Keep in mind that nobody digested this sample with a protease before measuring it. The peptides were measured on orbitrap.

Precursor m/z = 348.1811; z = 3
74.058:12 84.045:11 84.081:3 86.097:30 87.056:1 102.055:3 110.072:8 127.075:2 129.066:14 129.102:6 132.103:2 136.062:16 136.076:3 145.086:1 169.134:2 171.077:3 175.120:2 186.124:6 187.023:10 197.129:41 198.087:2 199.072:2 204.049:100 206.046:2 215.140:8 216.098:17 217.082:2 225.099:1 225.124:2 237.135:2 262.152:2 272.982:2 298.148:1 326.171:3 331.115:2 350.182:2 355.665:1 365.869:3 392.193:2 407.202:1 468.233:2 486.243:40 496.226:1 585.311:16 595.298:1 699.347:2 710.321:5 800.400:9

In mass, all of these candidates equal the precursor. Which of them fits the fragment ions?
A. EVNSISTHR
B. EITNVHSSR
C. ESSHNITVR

Candidate B. In terms of matched b and y ions, the counts are 1 for A, 7 for B and 2 for C.

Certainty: very high
Interpreted peaks:
y4+: 486.243
Imm-L/I: 86.097
y5+: 585.311
Imm-E-H2O: 84.045
y7+: 800.400
a2+: 215.140
Imm-H: 110.072
a1+: 102.055
b3-H2O+: 326.171
y6+: 699.347
y2+: 262.152
y1+: 175.120
b2-H2O+: 225.124
y4-H2O+: 468.233
y6++: 350.182
y7-NH3++: 392.193
Imm-N: 87.056